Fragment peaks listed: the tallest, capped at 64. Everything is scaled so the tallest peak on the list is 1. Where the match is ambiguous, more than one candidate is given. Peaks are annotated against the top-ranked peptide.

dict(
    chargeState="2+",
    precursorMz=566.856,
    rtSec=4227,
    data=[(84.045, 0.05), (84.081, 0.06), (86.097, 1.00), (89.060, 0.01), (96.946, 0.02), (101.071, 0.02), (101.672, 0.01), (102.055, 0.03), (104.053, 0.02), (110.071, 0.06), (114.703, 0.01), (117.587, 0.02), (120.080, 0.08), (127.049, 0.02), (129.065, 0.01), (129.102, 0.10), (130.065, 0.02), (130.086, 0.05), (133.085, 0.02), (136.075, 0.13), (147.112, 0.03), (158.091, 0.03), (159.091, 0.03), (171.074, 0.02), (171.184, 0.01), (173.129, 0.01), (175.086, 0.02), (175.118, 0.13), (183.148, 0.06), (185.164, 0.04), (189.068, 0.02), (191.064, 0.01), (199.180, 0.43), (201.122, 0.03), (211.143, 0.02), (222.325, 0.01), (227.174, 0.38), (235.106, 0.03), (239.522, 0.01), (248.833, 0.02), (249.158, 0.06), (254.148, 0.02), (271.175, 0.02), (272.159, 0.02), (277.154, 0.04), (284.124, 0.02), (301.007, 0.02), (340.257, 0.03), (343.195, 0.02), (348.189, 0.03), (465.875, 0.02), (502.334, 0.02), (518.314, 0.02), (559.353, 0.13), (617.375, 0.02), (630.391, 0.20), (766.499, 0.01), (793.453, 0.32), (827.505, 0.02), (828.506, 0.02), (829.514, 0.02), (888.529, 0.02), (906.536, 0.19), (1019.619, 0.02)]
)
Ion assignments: 175.118 = y1 +R | 502.334 = y4 +TLI | 559.353 = y5 +G | 630.391 = y6 +A | 793.453 = y7 +Y | 906.536 = y8 +I | 1019.619 = y9 +L | 227.174 = b2 +LL | 340.257 = b3 +I | 158.091 = y1-NH3 | 271.175 = y2-NH3 | 888.529 = y8-H2O | 827.505 = b8-H2O | 199.180 = a2 | 101.071 = int(AG-CO) | 129.065 = int(AG) | 235.106 = int(YA) | 249.158 = int(IY-CO) | 254.148 = int(GTL-H2O) | 272.159 = int(GTL) | 277.154 = int(IY) | 343.195 = int(AGTL) | 348.189 = int(IYA) | 86.097 = imm L/I | 136.075 = imm Y
Potential peptides:
1) LLIYAGTLIR, secure
Modified residues: none
Molecular formula: C54H93N13O13
Monoisotopic mass: 1131.7016 Da
Bonds covered: 7 of 9
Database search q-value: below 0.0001
Protein match: Protein CbbQ (cbbQ, A0A0K2GIM7)
Protein positions: 228-237
Taxon: Nitrospira moscoviensis
Neutral mass: 1131.697 Da

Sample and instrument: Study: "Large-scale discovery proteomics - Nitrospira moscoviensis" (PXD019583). Species of origin: Nitrospira moscoviensis. Protein digestion was performed with trypsin. The spectra were recorded on Q Exactive.